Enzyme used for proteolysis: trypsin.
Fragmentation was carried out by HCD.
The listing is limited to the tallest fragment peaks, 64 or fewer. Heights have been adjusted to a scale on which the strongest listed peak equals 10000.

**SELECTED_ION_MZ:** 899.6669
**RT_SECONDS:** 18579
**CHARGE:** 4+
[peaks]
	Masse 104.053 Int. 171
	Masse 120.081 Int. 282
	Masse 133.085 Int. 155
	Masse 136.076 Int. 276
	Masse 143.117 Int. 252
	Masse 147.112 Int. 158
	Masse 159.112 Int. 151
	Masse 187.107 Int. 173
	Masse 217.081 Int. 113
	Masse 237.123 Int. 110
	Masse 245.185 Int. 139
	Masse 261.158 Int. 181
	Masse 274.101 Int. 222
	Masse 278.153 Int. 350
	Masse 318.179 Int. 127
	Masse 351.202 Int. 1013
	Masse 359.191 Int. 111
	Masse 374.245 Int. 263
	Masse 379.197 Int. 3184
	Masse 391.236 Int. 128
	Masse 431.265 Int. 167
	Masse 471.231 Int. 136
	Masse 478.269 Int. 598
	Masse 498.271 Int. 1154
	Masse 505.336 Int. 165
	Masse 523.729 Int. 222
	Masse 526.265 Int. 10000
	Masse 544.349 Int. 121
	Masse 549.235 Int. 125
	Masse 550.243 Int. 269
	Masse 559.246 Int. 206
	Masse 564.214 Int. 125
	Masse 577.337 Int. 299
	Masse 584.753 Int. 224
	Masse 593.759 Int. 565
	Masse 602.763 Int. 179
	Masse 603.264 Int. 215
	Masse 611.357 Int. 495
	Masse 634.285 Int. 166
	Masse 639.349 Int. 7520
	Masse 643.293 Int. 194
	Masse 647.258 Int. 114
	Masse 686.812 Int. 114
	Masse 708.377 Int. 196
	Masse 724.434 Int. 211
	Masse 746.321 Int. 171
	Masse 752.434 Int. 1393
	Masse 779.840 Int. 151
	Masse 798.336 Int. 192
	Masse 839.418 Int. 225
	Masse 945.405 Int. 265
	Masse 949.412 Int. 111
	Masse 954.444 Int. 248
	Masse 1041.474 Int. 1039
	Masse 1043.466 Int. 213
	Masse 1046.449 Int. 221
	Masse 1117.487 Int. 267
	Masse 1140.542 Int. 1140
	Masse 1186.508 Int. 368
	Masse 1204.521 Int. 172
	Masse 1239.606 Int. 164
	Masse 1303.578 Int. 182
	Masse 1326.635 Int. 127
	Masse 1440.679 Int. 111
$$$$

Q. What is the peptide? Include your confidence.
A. GQERPDDFTASVSEGIMTYANSVVSDMMVSIMK
Estimated probability: 99%

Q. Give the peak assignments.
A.
  1140.542 y10
  1041.474 y9
  478.269 y4
  593.759 b11-H2O^2+
  1186.508 b11-H2O
  278.153 y2
  577.337 y5
  120.081 immonium F
  136.076 immonium Y
  550.243 b10-H2O^2+
  1117.487 b10
  945.405 b8
  954.444 y8
  839.418 y7
  274.101 int(SEG)
  523.729 b9^2+
  1046.449 b9
  603.264 b11^2+ isotope
  559.246 b10^2+
  708.377 y6
  643.293 b12-H2O^2+
  798.336 b7
  1303.578 b12
  602.763 b11^2+
  1204.521 b11
  104.053 immonium M
  1239.606 y11
  147.112 y1
  779.840 b15-H2O^2+
  471.231 b4
  391.236 y3
  1326.635 y12
  686.812 b13-H2O^2+
  1440.679 y13
  359.191 int(TASV)